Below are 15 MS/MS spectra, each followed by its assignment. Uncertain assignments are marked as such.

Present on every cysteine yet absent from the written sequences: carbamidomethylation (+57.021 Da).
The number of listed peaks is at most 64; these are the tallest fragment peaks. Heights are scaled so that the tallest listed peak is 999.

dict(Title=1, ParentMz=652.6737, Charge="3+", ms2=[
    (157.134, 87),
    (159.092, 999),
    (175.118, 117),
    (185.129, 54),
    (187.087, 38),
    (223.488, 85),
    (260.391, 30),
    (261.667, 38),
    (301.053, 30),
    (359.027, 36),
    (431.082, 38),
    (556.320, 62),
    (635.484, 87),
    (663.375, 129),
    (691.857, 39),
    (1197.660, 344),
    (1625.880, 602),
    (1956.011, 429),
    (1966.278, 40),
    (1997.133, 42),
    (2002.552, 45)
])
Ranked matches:
- SGWGGWKPEEAERVVLR (confidence 0.90)
Formula: C88H134N26O25; Explained intensity: 78%; Species: Nitrososphaera viennensis; Precursor neutral mass: 1954.999 Da; Order not fixed by the main ion series: S1-W3, G4-W6, P8-L16
Identified fragments: y_1 = 175.12 | y_10 = 1197.66 | y_11++ = 663.38 | y_14 = 1625.88 | precursor = 1956.01 | W immonium = 159.09

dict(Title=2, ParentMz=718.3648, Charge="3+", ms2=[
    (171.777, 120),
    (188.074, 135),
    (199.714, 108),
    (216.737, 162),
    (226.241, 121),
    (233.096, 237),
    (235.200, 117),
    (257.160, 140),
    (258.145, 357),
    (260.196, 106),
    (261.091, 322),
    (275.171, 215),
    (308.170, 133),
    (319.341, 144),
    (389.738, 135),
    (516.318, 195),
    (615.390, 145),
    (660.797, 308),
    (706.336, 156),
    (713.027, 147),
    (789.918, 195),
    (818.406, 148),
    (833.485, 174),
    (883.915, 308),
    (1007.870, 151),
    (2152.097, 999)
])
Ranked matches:
- MEGEKVAHTAEHAFVGALQK (confidence 0.90)
Formula: C94H149N27O29S; Explained intensity: 44%; Species: Nitrososphaera viennensis; Precursor neutral mass: 2152.073 Da; Order not fixed by the main ion series: M1-E2, G3-K5, V6-H12, A13-F14, G16-L18, Q19-K20
Identified fragments: y_2 = 275.17 | y_5 = 516.32 | y_6 = 615.39 | y_8 = 833.49 | y_15++ = 789.92 | b_2 = 261.09 | b_12++ = 660.80 | y_2-H2O = 257.16 | y_2-NH3 = 258.15 | a_2 = 233.10 | internal VAH = 308.17

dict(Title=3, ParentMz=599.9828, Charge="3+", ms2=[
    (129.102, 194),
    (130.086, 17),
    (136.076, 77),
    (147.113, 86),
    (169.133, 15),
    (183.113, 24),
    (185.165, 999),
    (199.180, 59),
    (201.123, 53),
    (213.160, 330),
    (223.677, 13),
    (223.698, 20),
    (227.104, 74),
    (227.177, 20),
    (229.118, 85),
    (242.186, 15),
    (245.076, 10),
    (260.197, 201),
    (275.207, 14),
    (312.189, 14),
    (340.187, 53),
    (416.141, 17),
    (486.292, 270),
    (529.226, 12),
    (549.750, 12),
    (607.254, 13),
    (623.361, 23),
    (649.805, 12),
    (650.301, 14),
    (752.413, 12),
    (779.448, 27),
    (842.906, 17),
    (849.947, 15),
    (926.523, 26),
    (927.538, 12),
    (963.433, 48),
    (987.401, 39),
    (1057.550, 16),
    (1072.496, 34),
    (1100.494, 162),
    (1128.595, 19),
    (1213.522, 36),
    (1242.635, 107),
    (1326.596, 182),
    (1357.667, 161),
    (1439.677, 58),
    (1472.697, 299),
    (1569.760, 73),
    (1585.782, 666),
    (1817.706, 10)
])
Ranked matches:
- VIIDDNAMFRHPELK (confidence 0.99)
Formula: C80H128N22O23S; Explained intensity: 80%; Species: Nitrososphaera viennensis; Precursor neutral mass: 1796.927 Da; Order not fixed by the main ion series: V1-I2, R10-H11, P12-E13
Identified fragments: y_1 = 147.11 | y_2 = 260.20 | y_4 = 486.29 | y_6 = 779.45 | y_7 = 926.52 | y_8 = 1057.55 | y_9 = 1128.60 | y_10 = 1242.64 | y_11 = 1357.67 | y_12 = 1472.70 | y_13 = 1585.78 | b_2 = 213.16 | y_1-H2O = 129.10 | y_1-NH3 = 130.09 | y_2-H2O = 242.19 | a_2 = 185.17 | internal II-CO = 199.18 | internal ID-CO = 201.12 | internal PE = 227.10 | internal II = 227.18 | internal ID = 229.12 | internal PEL = 340.19 | internal DDNA = 416.14

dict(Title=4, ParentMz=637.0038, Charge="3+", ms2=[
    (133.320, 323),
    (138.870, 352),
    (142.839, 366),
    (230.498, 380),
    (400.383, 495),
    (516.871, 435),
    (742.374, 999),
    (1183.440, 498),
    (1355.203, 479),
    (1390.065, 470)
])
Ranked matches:
- QITVGNGAAEIIYWFAR (confidence 0.60)
- something unlisted (confidence 0.40)
Precursor neutral mass: 1907.990 Da
Identified fragments: y_5 = 742.37

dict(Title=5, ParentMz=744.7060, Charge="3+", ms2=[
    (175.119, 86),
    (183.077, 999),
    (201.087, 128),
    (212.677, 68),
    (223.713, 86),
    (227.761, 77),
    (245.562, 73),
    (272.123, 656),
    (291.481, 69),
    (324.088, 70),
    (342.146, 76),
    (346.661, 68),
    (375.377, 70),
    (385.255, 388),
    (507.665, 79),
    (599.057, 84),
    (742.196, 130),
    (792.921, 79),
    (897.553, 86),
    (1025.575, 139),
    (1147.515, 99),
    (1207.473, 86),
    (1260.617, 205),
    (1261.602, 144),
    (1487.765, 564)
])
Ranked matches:
- [Acetyl]-SAASSTTTAMQQQQQQKPIR (confidence 0.90)
Formula: C90H154N30O34S; Explained intensity: 54%; Species: Nitrososphaera viennensis; Precursor neutral mass: 2231.096 Da; Order not fixed by the main ion series: S1-A2, S4-T7, T8-Q12, Q13-K17, P18-I19
Identified fragments: y_1 = 175.12 | y_3 = 385.26 | y_8 = 1025.58 | y_13++ = 792.92 | b_2 = 201.09 | b_3 = 272.12 | b_2-H2O = 183.08

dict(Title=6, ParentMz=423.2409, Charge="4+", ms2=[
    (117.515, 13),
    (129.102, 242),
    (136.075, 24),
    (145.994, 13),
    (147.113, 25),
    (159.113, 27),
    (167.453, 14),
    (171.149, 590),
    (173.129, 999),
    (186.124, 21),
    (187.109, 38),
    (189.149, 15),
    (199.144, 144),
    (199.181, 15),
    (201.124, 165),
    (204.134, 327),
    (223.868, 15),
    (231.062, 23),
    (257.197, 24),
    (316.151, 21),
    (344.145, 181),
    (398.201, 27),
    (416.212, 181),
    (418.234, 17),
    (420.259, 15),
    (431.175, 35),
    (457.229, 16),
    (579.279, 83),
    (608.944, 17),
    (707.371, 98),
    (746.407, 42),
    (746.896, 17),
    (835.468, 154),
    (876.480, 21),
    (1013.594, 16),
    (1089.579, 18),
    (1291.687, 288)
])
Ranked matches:
- VVSLDDLIKKYPDGK (confidence 0.99)
Formula: C77H128N18O24; Explained intensity: 95%; Species: Nitrososphaera viennensis; Precursor neutral mass: 1688.934 Da; Order not fixed by the main ion series: S3-L4, D5-I8, P12-D13
Identified fragments: y_1 = 147.11 | y_2 = 204.13 | y_4 = 416.21 | y_5 = 579.28 | y_6 = 707.37 | y_7 = 835.47 | y_7++ = 418.23 | y_11 = 1291.69 | y_13++ = 746.41 | b_2 = 199.14 | y_1-H2O = 129.10 | y_2-H2O = 186.12 | y_2-NH3 = 187.11 | y_4-H2O = 398.20 | a_2 = 171.15 | internal SL-CO = 173.13 | internal SL = 201.12 | internal DD = 231.06 | internal KK = 257.20 | internal SLD = 316.15 | internal LDD = 344.15 | internal KKY = 420.26 | internal SLDD = 431.18 | internal LDDL = 457.23 | Y immonium = 136.08

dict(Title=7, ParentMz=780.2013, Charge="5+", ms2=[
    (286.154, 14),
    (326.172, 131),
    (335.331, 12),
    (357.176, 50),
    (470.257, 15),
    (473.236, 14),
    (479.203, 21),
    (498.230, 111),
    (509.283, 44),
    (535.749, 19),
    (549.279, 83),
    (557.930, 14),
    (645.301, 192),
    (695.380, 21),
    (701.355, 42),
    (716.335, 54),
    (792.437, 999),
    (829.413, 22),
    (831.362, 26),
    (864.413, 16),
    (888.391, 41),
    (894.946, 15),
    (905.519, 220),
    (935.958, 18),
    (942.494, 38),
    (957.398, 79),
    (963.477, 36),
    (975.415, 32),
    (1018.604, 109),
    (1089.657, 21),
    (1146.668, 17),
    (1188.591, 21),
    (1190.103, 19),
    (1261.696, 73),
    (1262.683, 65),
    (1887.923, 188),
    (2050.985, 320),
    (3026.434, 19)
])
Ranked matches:
- REPDFADGSLTENTRVVYPLDFIDGAIIPSVAGHPK (confidence 0.99)
Formula: C175H270N46O55; Explained intensity: 92%; Species: Nitrososphaera viennensis; Precursor neutral mass: 3895.970 Da; Order not fixed by the main ion series: R1-E2, P3-D4, L10-V16, P19-D21, F22-I23, S30-V31, A32-K36
Identified fragments: y_5 = 509.28 | y_7 = 695.38 | y_8 = 792.44 | y_9 = 905.52 | y_10 = 1018.60 | y_11 = 1089.66 | y_12 = 1146.67 | y_13 = 1261.70 | b_2 = 286.15 | b_4 = 498.23 | b_5 = 645.30 | b_6 = 716.34 | b_7 = 831.36 | b_8 = 888.39 | b_9 = 975.42 | b_16++ = 894.95 | b_17 = 1887.92 | b_18 = 2050.99 | b_21++ = 1188.59 | b_9-H2O = 957.40 | b_9-H2O++ = 479.20 | b_10-H2O++ = 535.75 | b_17-NH3++ = 935.96 | internal PLD = 326.17 | internal IDGA = 357.18 | internal PLDF = 473.24 | internal PSVAGH = 549.28 | internal PLDFID = 701.36

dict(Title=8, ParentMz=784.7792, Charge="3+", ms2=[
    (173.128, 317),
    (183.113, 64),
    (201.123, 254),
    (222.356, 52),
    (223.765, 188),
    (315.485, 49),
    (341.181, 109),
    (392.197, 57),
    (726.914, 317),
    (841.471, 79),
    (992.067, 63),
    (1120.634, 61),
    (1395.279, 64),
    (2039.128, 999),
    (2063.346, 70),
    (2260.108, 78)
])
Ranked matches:
- ISLGTSIIDMLFHNPVVLARR (confidence 0.60)
- something unlisted (confidence 0.40)
Precursor neutral mass: 2351.316 Da
Identified fragments: y_12++ = 726.91 | y_18 = 2039.13 | b_2 = 201.12 | b_2-H2O = 183.11 | a_2 = 173.13 | internal MLF = 392.20

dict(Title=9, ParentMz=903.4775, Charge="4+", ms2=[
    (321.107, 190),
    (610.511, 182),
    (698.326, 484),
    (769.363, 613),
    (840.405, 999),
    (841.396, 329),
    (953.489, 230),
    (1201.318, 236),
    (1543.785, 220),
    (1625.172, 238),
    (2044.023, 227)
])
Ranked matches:
- IVSDSPIRVEYGLTDLGKEFEPVLLAAASFSMR (confidence 0.60)
- something unlisted (confidence 0.40)
Precursor neutral mass: 3609.881 Da
Identified fragments: y_6 = 698.33 | y_7 = 769.36 | y_8 = 840.41 | y_9 = 953.49

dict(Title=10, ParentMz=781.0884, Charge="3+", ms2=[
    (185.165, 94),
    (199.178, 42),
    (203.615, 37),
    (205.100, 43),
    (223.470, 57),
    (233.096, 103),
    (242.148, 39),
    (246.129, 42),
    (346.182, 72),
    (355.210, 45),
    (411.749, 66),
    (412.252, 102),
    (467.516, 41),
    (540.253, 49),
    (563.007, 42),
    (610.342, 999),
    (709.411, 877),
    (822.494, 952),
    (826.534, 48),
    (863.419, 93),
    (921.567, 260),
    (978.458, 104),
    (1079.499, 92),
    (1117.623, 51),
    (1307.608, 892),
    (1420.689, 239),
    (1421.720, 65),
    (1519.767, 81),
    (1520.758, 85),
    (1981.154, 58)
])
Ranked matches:
- EYRTELADTLDLVIVGALHGR (confidence 0.90)
Formula: C103H169N29O33; Explained intensity: 84%; Species: Nitrososphaera viennensis; Precursor neutral mass: 2340.243 Da; Order not fixed by the main ion series: E1-A7, L10-D11, G16-R21
Identified fragments: y_6 = 610.34 | y_7 = 709.41 | y_7++ = 355.21 | y_8 = 822.49 | y_8++ = 411.75 | y_9 = 921.57 | b_7 = 863.42 | b_8 = 978.46 | b_9 = 1079.50 | b_9++ = 540.25 | b_11 = 1307.61 | b_12 = 1420.69 | b_13 = 1519.77 | internal GAL = 242.15 | b_13 13C = 1520.76

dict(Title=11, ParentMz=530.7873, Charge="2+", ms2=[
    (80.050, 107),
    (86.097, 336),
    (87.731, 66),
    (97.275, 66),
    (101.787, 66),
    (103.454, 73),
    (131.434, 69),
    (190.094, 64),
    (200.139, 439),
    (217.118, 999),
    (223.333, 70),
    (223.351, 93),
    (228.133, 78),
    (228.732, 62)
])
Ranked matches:
- NLLGIFGEPT (confidence 0.60)
- something unlisted (confidence 0.40)
Precursor neutral mass: 1059.560 Da
Identified fragments: y_2 = 217.12 | b_2 = 228.13 | a_2 = 200.14 | L/I immonium = 86.10

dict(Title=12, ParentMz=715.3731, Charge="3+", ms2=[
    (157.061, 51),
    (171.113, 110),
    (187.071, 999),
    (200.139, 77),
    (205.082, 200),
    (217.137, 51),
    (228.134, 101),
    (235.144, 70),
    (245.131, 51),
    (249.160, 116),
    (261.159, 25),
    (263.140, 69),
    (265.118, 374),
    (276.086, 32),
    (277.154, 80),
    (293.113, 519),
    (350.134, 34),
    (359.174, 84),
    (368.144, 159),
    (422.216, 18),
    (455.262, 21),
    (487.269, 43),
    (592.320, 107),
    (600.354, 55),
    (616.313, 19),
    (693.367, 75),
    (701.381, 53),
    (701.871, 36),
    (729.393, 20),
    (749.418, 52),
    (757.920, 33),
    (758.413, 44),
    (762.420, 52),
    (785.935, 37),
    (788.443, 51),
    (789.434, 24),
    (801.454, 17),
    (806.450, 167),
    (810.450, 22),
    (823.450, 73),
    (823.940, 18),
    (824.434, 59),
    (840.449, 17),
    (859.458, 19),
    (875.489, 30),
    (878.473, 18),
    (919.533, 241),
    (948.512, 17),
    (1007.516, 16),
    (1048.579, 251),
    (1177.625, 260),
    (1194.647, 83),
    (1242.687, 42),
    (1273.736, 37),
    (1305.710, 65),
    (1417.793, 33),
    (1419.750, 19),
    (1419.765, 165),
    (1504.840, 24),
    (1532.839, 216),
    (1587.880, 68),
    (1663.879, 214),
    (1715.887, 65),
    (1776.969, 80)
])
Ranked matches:
- AVGNLHTLLEEKNLMIYEG (confidence 0.99)
Formula: C95H154N24O30S; Explained intensity: 82%; Species: Nitrososphaera viennensis; Precursor neutral mass: 2143.097 Da; Order not fixed by the main ion series: A1-V2, N4-L5, E18-G19
Identified fragments: y_2 = 205.08 | y_3 = 368.14 | b_2 = 171.11 | b_3 = 228.13 | b_5 = 455.26 | b_6 = 592.32 | b_7 = 693.37 | b_8 = 806.45 | b_9 = 919.53 | b_10 = 1048.58 | b_11 = 1177.63 | b_12 = 1305.71 | b_13 = 1419.77 | b_14 = 1532.84 | b_15 = 1663.88 | b_16 = 1776.97 | y_2-H2O = 187.07 | y_3-H2O = 350.13 | b_8-H2O = 788.44 | b_8-NH3 = 789.43 | b_13-H2O++ = 701.38 | b_13-NH3++ = 701.87 | b_14-H2O++ = 757.92 | b_14-NH3++ = 758.41 | b_15-NH3++ = 823.94 | a_3 = 200.14 | a_14 = 1504.84 | internal LM-CO = 217.14 | internal LM = 245.13 | internal IY-CO = 249.16 | internal YE-CO = 265.12 | internal IY = 277.15 | internal YE = 293.11 | internal NLM = 359.17 | internal GNLH = 422.22 | internal KNLM = 487.27

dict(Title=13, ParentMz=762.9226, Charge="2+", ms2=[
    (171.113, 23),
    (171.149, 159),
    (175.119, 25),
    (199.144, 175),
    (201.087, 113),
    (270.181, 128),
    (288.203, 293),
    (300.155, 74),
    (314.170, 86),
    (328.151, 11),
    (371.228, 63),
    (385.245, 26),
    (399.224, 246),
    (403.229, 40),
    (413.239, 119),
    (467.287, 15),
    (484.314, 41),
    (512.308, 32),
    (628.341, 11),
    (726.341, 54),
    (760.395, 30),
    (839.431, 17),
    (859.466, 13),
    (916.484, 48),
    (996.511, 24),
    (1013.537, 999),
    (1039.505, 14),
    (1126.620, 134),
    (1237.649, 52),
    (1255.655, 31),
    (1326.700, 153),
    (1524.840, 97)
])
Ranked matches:
- VVAELPGVNKDDLR (confidence 0.99)
Formula: C66H113N19O22; Explained intensity: 96%; Species: Nitrososphaera viennensis; Precursor neutral mass: 1523.831 Da; Order not fixed by the main ion series: N9-D11
Identified fragments: y_1 = 175.12 | y_2 = 288.20 | y_3 = 403.23 | y_6 = 760.40 | y_7 = 859.47 | y_8 = 916.48 | y_9 = 1013.54 | y_10 = 1126.62 | y_11 = 1255.66 | y_11++ = 628.34 | y_12 = 1326.70 | b_2 = 199.14 | b_3 = 270.18 | b_4 = 399.22 | b_5 = 512.31 | b_12 = 1237.65 | y_9-NH3 = 996.51 | a_2 = 171.15 | a_4 = 371.23 | a_5 = 484.31 | precursor = 1524.84 | internal VA = 171.11 | internal AE = 201.09 | internal VAE = 300.16 | internal AEL = 314.17 | internal VAEL = 413.24

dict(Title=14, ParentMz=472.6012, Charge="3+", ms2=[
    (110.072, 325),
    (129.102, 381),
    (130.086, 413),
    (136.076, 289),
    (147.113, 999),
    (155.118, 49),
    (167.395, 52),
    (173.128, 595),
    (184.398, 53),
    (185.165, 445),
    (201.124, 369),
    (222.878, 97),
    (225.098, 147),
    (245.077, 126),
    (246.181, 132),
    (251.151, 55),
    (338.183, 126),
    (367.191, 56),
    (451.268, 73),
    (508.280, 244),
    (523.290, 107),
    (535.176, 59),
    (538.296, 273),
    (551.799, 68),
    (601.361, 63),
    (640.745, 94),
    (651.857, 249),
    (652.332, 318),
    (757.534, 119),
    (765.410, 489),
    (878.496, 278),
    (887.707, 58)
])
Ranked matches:
- LSLSHLIEGGYVK (confidence 0.99)
Formula: C65H106N16O19; Explained intensity: 82%; Species: Nitrososphaera viennensis; Precursor neutral mass: 1414.782 Da; Order not fixed by the main ion series: G9-Y11
Identified fragments: y_1 = 147.11 | y_2 = 246.18 | y_5 = 523.29 | y_6 = 652.33 | y_7 = 765.41 | y_8 = 878.50 | y_9++ = 508.28 | y_10++ = 551.80 | y_12++ = 651.86 | b_2 = 201.12 | b_5 = 538.30 | y_1-H2O = 129.10 | y_1-NH3 = 130.09 | a_2 = 173.13 | internal SH = 225.10 | internal HL = 251.15 | internal LSH = 338.18 | internal LSHL = 451.27 | H immonium = 110.07 | Y immonium = 136.08

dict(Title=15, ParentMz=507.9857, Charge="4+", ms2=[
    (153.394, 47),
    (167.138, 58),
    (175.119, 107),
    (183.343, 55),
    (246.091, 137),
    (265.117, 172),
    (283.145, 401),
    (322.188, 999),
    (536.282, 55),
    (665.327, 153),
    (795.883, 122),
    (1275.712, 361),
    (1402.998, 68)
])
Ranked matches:
- FYEPDRYAGQHEVDFR (confidence 0.90)
Formula: C92H125N25O28; Explained intensity: 63%; Species: Nitrososphaera viennensis; Precursor neutral mass: 2027.914 Da; Order not fixed by the main ion series: F1-H11, V13-D14
Identified fragments: y_1 = 175.12 | y_2 = 322.19 | y_4 = 536.28 | y_5 = 665.33 | a_2 = 283.15

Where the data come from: The biological material was derived from Nitrososphaera viennensis EN76. Biomass filtered, bead-beating lysis, TRIzol protein extraction, methanol/acetone wash, in-solution Lys-C/trypsin digestion, desalting; 0.5 µg peptides on EASY-Spray C18, label-free DDA HCD on Q Exactive Plus. Proteins were cut into peptides with trypsin. What were the spectra measured on? Q Exactive Plus. Charge deconvolution was applied to those fragments whose charge was readable.